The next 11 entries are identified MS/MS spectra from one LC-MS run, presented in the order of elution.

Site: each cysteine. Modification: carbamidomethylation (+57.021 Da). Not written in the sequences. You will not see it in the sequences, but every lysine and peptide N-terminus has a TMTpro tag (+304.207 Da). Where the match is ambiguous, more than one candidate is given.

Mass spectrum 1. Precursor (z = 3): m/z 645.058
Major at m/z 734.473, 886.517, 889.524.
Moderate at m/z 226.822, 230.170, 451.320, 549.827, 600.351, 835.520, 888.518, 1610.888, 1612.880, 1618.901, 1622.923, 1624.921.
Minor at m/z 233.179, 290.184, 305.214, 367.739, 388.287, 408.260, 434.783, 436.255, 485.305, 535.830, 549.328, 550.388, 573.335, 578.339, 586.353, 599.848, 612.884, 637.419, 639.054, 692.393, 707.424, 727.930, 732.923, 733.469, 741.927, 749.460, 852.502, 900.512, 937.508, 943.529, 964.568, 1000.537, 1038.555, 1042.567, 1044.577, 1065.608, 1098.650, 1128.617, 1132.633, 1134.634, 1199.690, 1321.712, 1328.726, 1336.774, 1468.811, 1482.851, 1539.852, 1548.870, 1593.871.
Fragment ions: cleaved tag (305.21) | y4++ (367.74) | a1 (408.26) | b2++ (434.78) | b1 (436.26) | y1 (451.32) | b3++ (485.31) | b4++ (549.83) | y2 (550.39) | b5++ (600.35) | y3 (637.42) | parent-H2O+++ (639.05) | b7++ (692.39) | b8-H2O++ (732.92) | y4 (734.47) | b8++ (741.93) | y8++ (749.46) | y5 (835.52) | y6 (964.57) | y7 (1065.61) | b4 (1098.65) | b5 (1199.69) | b8 (1482.85)
Proposed sequence: MKTETPSVK [very high, 99%]
Explained intensity: 38%
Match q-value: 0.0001

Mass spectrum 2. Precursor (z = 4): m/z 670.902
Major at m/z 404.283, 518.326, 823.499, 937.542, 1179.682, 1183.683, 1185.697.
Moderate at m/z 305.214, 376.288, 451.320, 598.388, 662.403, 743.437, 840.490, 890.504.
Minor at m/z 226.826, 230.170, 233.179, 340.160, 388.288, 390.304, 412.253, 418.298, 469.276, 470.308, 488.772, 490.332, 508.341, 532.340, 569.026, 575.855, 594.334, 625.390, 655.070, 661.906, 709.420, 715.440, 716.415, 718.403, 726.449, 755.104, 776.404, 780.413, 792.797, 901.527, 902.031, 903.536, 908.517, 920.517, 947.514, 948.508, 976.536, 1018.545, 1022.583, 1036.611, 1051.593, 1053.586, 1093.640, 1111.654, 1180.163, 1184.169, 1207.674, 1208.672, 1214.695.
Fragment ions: cleaved tag (305.21) | a1 (390.30) | b1 (418.30) | y1 (451.32) | y7++ (488.77) | y2-H2O (490.33) | y2 (508.34) | b2 (532.34) | b10+++ (569.03) | b5++ (575.86) | b6++ (625.39) | y13+++ (655.07) | y11++ (716.42) | b4 (718.40) | y16+++ (755.10) | y7 (976.54)
Proposed sequence: INADKVVVTRPGGEQGK [high, 90%]
Explained intensity: 11%
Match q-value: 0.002

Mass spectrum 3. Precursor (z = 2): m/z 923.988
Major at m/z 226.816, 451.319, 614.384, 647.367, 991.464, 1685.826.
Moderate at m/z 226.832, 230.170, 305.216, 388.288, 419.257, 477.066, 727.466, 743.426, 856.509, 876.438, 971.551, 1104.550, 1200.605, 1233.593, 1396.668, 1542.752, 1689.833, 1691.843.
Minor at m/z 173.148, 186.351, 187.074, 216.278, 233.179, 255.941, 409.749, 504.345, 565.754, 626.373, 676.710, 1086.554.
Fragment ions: cleaved tag (305.22) | b1 (419.26) | y1 (451.32) | a2 (504.35) | y2 (614.38) | b3 (647.37) | y3 (743.43) | y4 (856.51) | b5 (876.44) | b6 (991.46) | y6 (1086.55) | b7 (1104.55) | y7 (1200.61) | b8 (1233.59)
Proposed sequence: NLDNDDIEYK [very high, 99%]
Explained intensity: 51%
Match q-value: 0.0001

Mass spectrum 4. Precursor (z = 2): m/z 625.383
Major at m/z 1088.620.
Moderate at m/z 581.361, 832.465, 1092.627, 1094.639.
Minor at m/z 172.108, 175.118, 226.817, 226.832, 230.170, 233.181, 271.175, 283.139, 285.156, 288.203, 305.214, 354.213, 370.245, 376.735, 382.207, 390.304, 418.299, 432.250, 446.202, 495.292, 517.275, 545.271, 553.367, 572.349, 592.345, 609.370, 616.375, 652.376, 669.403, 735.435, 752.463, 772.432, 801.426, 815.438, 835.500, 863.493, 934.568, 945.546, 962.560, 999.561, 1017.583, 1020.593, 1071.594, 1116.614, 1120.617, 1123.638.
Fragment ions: y1 (175.12) | y2-NH3 (271.18) | internal-PGQ (283.14) | internal-GQV (285.16) | y2 (288.20) | cleaved tag (305.21) | y3-NH3 (370.25) | internal-PGQV (382.21) | a1 (390.30) | b1 (418.30) | internal-YPGQ (446.20) | internal-PGQVL (495.29) | a2 (553.37) | y5 (572.35) | b2 (581.36) | parent-H2O++ (616.38) | y6-NH3 (652.38) | y6 (669.40) | b4 (735.44) | y7-NH3 (815.44) | y7 (832.47) | a5 (835.50) | b5 (863.49) | a6 (934.57) | b6 (962.56)
Proposed sequence: IYPGQVLR [very high, 99%]
Explained intensity: 37%
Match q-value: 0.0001

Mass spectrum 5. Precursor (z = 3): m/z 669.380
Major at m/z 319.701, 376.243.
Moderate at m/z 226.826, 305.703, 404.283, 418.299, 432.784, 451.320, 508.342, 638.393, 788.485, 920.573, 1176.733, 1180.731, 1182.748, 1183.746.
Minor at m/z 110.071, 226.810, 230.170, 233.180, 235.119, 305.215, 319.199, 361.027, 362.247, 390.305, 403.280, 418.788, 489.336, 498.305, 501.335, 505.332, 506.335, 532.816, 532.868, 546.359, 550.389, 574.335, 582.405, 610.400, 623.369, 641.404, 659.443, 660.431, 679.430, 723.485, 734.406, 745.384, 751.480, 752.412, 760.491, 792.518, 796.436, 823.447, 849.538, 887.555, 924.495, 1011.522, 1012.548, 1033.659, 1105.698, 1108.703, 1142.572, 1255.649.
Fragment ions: Imm-H (110.07) | internal-PH (235.12) | cleaved tag (305.22) | b3++ (319.70) | b4++ (376.24) | b1 (404.28) | b5++ (432.78) | y1 (451.32) | b6++ (498.31) | b2 (501.34) | y2 (508.34) | b7-H2O++ (532.82) | a3 (610.40) | y3 (623.37) | b3 (638.39) | a4 (723.49) | y4-H2O (734.41) | b4 (751.48) | y4 (752.41) | y5 (823.45) | y6 (924.50) | y7 (1011.52) | y8 (1142.57) | y9 (1255.65)
Proposed sequence: VPHLLMSTAEDGK [very high, 99%]
Explained intensity: 51%
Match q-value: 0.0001
Looks chimeric with: IAGLEVK [z=2] - b2 (489.34) | b3 (546.36) | y2 (550.39) | b4 (659.44) | y3 (679.43) | b5 (788.49) | y4 (792.52) | y5 (849.54) | b6 (887.56) | y6 (920.57)

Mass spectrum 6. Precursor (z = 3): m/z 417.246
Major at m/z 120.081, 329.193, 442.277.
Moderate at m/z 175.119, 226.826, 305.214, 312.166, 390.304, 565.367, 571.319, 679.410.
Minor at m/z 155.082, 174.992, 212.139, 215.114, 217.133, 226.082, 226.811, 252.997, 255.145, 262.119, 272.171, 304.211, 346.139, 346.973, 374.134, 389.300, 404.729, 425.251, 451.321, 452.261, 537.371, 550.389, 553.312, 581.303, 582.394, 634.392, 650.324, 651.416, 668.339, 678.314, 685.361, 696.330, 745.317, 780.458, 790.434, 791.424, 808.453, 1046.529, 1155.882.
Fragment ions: Imm-F (120.08) | internal-GP (155.08) | y1 (175.12) | y2-NH3 (255.15) | internal-FN (262.12) | y2 (272.17) | cleaved tag (305.21) | y3-NH3 (312.17) | y3 (329.19) | a1 (390.30) | y4-NH3 (425.25) | y4 (442.28) | a2 (537.37) | y5-H2O (553.31) | b2 (565.37) | y5 (571.32) | a3 (651.42) | y6-NH3 (668.34) | b3 (679.41) | y6 (685.36) | a4 (780.46) | b4-H2O (790.43) | b4-NH3 (791.42) | b4 (808.45)
Proposed sequence: LFNELGPR [very high, 99%]
Explained intensity: 82%
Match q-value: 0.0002

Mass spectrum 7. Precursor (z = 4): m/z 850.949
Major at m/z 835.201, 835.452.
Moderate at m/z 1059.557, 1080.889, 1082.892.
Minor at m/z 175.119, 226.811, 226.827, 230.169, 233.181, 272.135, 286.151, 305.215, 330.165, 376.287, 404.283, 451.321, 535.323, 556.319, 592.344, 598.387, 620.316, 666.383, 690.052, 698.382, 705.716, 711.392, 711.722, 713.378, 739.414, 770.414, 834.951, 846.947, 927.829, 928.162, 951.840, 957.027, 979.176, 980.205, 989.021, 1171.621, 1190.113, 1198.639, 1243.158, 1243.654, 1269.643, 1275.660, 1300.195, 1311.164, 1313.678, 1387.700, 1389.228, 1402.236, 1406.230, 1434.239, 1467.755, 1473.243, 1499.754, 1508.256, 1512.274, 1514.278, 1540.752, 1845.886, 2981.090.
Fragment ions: y1 (175.12) | y2-NH3 (272.14) | cleaved tag (305.22) | a1 (376.29) | b1 (404.28) | b2 (535.32) | y5-CH4SO (556.32) | b3 (592.34) | y5 (620.32) | y9-CH4SO++ (666.38) | y9++ (698.38) | y16+++ (711.39) | y16+++ 13C (711.72) | b11++ (713.38) | b4 (739.41) | y7-CH4SO (770.41) | parent-CH4SO++++ (834.95) | y12-H2O++ (846.95) | b21+++ (927.83) | b21+++ 13C (928.16) | b10 (1269.64)
Proposed sequence: VMGFIGGTSDRPAPISDKEVDAIM[Oxidation]NR [high, 90%]
Explained intensity: 25%
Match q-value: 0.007

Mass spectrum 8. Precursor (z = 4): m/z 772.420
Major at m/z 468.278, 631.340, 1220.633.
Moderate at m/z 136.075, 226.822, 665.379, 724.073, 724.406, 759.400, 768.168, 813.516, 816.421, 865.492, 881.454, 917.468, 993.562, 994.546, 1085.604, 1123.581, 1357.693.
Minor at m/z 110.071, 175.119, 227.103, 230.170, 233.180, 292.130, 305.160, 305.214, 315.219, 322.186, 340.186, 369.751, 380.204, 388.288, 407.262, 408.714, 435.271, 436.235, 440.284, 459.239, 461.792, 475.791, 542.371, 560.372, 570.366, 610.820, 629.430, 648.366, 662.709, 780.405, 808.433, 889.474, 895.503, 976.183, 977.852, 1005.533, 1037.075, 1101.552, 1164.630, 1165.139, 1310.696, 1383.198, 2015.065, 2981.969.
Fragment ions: Imm-H (110.07) | Imm-Y (136.08) | y1 (175.12) | internal-PE (227.10) | internal-YQ (292.13) | y2-NH3 (305.16) | cleaved tag (305.21) | y2 (322.19) | internal-PEL (340.19) | y3 (435.27) | a1 (440.28) | b1 (468.28) | internal-KH-CO (542.37) | internal-KH (570.37) | y10++ (610.82) | internal-PVK (629.43) | b2 (631.34) | y14+++ (662.71) | y5 (665.38) | y16+++ (724.07) | y16+++ 13C (724.41) | b3 (759.40) | parent-NH3++++ (768.17) | y6 (780.41) | internal-PSPVK (813.52) | b4 (816.42) | b10++ (865.49) | y7 (881.45) | a5 (889.47) | y12++ (895.50) | b5 (917.47) | y14++ (993.56) | y8 (994.55) | y15++ (1037.08) | y16++ (1085.60) | b7 (1101.55) | y9 (1123.58) | y18++ (1164.63) | y18++ 13C (1165.14) | y10 (1220.63) | y11 (1357.69)
Proposed sequence: YYQGTPSPVKHPELTDMVIFR [very high, 99%]
Explained intensity: 81%
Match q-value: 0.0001

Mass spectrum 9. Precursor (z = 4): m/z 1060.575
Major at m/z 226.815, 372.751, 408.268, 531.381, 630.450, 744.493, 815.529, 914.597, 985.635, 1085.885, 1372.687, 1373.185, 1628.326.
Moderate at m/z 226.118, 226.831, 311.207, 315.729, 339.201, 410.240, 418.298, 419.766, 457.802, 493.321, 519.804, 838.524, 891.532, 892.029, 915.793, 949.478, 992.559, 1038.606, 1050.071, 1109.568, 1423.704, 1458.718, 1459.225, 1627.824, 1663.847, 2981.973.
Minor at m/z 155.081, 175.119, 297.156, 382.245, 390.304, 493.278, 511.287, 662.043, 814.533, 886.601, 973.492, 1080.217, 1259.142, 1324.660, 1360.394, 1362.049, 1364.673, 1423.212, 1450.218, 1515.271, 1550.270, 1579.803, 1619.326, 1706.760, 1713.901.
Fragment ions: internal-PG (155.08) | y1 (175.12) | internal-APG (226.12) | internal-APGA (297.16) | internal-AVAP (339.20) | a1 (390.30) | internal-PGAIA (410.24) | b1 (418.30) | y7++ (419.77) | y9-NH3++ (511.29) | y9++ (519.80) | b2 (531.38) | b3 (630.45) | y15+++ (662.04) | b4 (744.49) | b5 (815.53) | y7 (838.52) | a6 (886.60) | y13++ (891.53) | y13++ 13C (892.03) | b6 (914.60) | b7 (985.64) | y15++ (992.56) | y9 (1038.61) | y16++ (1050.07) | y22++ (1372.69) | y22++ 13C (1373.19) | y23++ (1423.21) | y23++ 13C (1423.70) | y24-NH3++ (1450.22) | y24++ (1458.72) | y24++ 13C (1459.23) | y25++ (1515.27) | y28-NH3++ (1619.33) | y28++ (1627.82)
Proposed sequence: ILVNAVAPGAIATPMNGMDDSDVKPDAEPSIPLRR [very high, 99%]
Explained intensity: 62%
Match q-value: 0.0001

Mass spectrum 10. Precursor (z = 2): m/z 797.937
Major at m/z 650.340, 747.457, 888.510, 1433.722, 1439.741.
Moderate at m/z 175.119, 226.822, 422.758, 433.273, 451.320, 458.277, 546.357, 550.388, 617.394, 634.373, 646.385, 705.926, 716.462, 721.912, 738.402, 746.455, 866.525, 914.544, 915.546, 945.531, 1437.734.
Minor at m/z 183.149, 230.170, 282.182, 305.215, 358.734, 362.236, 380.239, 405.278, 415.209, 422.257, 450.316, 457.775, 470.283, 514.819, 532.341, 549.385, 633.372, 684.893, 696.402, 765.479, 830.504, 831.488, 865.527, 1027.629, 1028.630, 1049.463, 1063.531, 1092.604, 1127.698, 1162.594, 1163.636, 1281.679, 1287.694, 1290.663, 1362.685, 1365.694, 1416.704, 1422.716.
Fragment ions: y1 (175.12) | cleaved tag (305.22) | b1 (362.24) | a2 (405.28) | y3-NH3 (415.21) | b2 (433.27) | b3 (532.34) | b4 (646.39) | y5 (650.34) | b6 (830.50) | b7 (945.53) | y9 (1063.53) | b8 (1092.60) | y10 (1162.59) | b9 (1163.64)
Proposed sequence: GAVNLADFAWAR [very high, 99%]
Explained intensity: 21%
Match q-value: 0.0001

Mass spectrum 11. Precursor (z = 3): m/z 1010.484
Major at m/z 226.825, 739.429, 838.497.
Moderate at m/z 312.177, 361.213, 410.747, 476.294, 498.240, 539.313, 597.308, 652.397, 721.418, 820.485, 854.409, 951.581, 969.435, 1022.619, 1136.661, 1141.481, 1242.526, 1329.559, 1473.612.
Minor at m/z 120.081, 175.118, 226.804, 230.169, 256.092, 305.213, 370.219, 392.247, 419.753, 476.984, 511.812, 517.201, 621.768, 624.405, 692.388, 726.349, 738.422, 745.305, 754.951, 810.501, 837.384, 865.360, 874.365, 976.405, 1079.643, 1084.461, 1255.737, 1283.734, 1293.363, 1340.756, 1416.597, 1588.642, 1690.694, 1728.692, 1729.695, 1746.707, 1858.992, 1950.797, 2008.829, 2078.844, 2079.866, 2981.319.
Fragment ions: Imm-F (120.08) | y1 (175.12) | cleaved tag (305.21) | y2 (312.18) | b1 (392.25) | y4 (498.24) | b2 (539.31) | y5 (597.31) | y11++ (621.77) | a3 (624.41) | b3 (652.40) | b4-H2O (721.42) | y6 (726.35) | b4 (739.43) | a5 (810.50) | b5-H2O (820.49) | y7-NH3 (837.38) | b5 (838.50) | y7 (854.41) | b6 (951.58) | y8 (969.44) | b7 (1022.62) | b8 (1079.64) | y9 (1084.46) | b9 (1136.66) | y10 (1141.48) | y11 (1242.53) | a10 (1255.74) | b10 (1283.73) | y12 (1329.56) | b11 (1340.76) | y13 (1416.60) | y14 (1473.61) | y15 (1588.64) | y17-H2O (1728.69) | y17-NH3 (1729.70) | y17 (1746.71) | y19 (1950.80) | y21 (2078.84)
Proposed sequence: SFISVIAGGFGTDGSSTGDDQEVGEHR [very high, 99%]
Explained intensity: 76%
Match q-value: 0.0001

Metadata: The peptides result from digestion with trypsin. Instrument for these spectra: Orbitrap Fusion Lumos.